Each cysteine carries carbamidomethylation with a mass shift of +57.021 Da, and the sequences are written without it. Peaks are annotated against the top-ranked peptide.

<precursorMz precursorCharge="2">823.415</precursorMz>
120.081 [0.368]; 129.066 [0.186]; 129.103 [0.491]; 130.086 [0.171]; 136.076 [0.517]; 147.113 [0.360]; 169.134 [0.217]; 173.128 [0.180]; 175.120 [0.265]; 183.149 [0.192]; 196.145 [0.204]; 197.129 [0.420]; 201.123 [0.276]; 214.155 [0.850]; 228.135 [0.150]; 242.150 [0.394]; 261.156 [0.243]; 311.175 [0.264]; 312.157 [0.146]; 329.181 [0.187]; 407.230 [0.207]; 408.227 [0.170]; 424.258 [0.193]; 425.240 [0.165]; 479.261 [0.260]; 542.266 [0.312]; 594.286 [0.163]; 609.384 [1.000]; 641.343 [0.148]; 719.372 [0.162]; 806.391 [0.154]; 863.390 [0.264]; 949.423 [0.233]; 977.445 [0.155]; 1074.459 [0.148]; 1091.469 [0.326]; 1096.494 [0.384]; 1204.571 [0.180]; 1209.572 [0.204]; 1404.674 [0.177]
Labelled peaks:
147.113 → y1
261.156 → y2
408.227 → y3
479.261 → y4
594.286 → y5
863.390 → y8
1091.469 → y10
1404.674 → y13
242.150 → b2
329.181 → b3
129.103 → y1-H2O
130.086 → y1-NH3
1074.459 → y10-NH3
311.175 → b3-H2O
312.157 → b3-NH3
424.258 → b4-H2O
425.240 → b4-NH3
214.155 → a2
173.128 → int IS-CO
201.123 → int IS
228.135 → int IN
120.081 → imm(F)
Likeliest peptide: QISLINNGPDDAFNK (confidence 0.99)
PTMs: none
Bond coverage: 9 of 14
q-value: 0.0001
Precursor neutral mass: 1644.815 Da

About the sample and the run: Species listed for the study: Caenorhabditis elegans and Homo sapiens. Proteins were proteolysed with trypsin. Instrument = Q Exactive HF; fragmentation = HCD.